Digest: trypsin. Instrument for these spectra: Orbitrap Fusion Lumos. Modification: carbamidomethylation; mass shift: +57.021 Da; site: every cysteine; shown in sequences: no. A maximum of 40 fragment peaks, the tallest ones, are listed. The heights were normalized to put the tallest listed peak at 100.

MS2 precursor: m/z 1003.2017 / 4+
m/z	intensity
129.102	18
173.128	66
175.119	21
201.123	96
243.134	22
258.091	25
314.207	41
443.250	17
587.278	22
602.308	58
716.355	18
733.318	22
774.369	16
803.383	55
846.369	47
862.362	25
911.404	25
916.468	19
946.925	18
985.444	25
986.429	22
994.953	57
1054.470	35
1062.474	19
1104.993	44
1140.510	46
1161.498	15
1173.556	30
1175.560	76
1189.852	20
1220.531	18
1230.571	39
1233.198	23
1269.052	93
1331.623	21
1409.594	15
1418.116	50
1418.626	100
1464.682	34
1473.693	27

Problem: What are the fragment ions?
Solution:
173.128: a2
175.119: y1
201.123: b2
243.134: internal LE
258.091: internal PC
314.207: b3
443.250: b4
587.278: y10(2+)
602.308: y5
716.355: y6
803.383: y7
846.369: y23(3+)
911.404: y16(2+)
916.468: y8
946.925: y17(2+)
1054.470: y19(2+)
1062.474: b9
1104.993: y20(2+)
1140.510: y21(2+)
1173.556: y10
1175.560: b10
1189.852: y32(3+)
1220.531: y22(2+)
1230.571: y11
1269.052: y23(2+)
1331.623: y12
1409.594: y26-17(2+)
1418.116: y26(2+)
1418.626: y26(2+)+i
1473.693: b13

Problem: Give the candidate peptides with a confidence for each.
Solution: SLLESEDCKLPSNPCATTNACDKSTGPCISNPCGLR (0.99)

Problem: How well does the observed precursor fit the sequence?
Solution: That is an error of +0.8 ppm, since the calculated m/z is 1003.2009.

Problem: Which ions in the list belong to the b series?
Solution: b2, b3, b4, b9, b10 and b13.

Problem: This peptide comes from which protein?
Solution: Keratin, type I cuticular Ha3-I (KRT33A, O76009), residues 358 to 393.

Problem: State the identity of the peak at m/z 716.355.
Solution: Ion y6 is the peak at m/z 716.355: the last 6 residues (NPCGLR), charge 1+.